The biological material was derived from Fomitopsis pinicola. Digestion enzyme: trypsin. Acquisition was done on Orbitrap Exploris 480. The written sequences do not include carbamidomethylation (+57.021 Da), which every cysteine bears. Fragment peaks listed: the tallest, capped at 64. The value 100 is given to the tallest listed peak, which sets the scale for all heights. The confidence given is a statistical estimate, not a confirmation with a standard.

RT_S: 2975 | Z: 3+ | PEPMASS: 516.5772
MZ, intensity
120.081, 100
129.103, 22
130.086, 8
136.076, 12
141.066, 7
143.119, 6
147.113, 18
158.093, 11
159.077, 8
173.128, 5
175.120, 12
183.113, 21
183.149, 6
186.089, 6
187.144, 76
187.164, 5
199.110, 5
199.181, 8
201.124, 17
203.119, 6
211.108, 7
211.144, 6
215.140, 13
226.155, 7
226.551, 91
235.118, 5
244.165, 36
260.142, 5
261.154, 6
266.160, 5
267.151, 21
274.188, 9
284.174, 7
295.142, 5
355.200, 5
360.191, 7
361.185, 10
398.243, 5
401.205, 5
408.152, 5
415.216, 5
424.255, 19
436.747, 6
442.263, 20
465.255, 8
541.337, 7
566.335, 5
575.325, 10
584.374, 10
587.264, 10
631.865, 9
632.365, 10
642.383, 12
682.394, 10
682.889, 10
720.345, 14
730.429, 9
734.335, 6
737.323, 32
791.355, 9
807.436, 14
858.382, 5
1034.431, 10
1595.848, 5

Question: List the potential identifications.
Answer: TLADINEGFGDMHK (99%)

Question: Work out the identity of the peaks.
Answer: 147.113 y1 +K | 284.174 y2 +H | 415.216 y3 +M | 587.264 y5 +GD | 734.335 y6 +F | 791.355 y7 +G | 1034.431 y9 +NE | 215.140 b2 +TL | 401.205 b4 +AD | 129.103 y1-H2O | 130.086 y1-NH3 | 266.160 y2-H2O | 267.151 y2-NH3 | 187.144 a2 | 120.081 imm(F)